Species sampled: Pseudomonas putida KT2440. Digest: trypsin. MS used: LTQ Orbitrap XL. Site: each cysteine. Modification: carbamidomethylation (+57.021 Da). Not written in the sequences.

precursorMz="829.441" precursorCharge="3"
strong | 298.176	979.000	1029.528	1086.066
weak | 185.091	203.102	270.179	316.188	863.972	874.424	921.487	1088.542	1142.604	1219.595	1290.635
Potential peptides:
1. TTLLTDDGELVSLANRELLEQR (confidence 0.90)
Modifications: none; Molecular formula: C105H180N30O39; Theoretical neutral mass: 2485.3024 Da; Bond coverage: 6 of 21; Protein: Small-conductance mechanosensitive channel (cmpX, Q88L48); Protein positions: 249-270; Protein's organism: Pseudomonas putida; Measured neutral mass: 2485.301 Da; Order not fixed by the main ion series: G8-R22
Peaks accounted for: y_18++ 1029.528, y_19++ 1086.066, b_3-H2O 298.176, y_17++ 979.000, y_16++ 921.487, y_15++ 863.972, y_20++ 1142.604, b_2-H2O 185.091, b_3 316.188, b_2 203.102